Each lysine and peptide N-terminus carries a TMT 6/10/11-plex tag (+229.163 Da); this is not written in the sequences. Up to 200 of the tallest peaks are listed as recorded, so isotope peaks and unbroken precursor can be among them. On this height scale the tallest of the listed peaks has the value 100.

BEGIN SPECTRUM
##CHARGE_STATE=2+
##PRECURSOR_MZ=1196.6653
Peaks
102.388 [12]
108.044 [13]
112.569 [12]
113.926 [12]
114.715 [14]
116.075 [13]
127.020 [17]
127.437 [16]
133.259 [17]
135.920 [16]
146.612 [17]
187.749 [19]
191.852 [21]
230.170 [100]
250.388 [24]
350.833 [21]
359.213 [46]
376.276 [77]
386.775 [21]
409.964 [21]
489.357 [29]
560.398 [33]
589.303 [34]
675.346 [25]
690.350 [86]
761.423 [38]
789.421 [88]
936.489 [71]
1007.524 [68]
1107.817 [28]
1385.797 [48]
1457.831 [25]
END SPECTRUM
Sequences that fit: {"ETETVFAPVIQAGMEALK": 0.99}
Precursor mass error: +1.5 ppm
Explained intensity: 66%
Cleavages seen: 9 of 17
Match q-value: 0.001
Taxon: Canis lupus
Order not shown by the fragments: T2-E3, P8-E15
What each peak is:
ion	m/z
tag ion	230.170
b1	359.213
y1	376.276
y2	489.357
y3	560.398
b3	589.303
b4	690.350
a5	761.423
b5	789.421
b6	936.489
b7	1007.524
y11	1385.797

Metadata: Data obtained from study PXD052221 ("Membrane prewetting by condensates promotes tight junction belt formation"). Biological source: Canis lupus familiaris. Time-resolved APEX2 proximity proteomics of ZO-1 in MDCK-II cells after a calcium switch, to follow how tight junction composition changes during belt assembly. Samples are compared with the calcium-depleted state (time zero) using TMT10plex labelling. Cleaved with trypsin. Measured on Orbitrap Fusion Lumos.